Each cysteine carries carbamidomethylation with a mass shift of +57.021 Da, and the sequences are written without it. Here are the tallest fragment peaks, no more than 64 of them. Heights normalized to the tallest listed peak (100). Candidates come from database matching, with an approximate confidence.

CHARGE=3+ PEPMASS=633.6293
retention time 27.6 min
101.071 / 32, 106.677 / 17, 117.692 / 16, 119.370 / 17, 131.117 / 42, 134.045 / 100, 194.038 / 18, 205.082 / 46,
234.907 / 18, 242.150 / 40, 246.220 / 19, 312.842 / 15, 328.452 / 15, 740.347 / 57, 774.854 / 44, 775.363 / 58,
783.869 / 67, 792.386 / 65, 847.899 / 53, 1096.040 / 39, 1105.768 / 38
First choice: LQDTEEKSRSFSASQAD, 90%
Precursor mass error: +0.4 ppm; Cleavages seen: 5 of 16; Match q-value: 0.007; Protein: Pro-glucagon (GCG, P01275); Residues: 23-39; Organism: Homo sapiens; Precursor neutral mass: 1897.866 Da
Assignments:
y1 134.045
b14++ 783.869
b14-NH3++ 775.363
b13++ 740.347
b15++ 847.899
y2 205.082
b14-H2O++ 774.854
b2 242.150
immonium Q 101.071

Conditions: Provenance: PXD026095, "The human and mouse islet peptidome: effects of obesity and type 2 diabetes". The study's record names Homo sapiens and Mus musculus. Digestion protocol: none (no protease). The instrument was Q Exactive.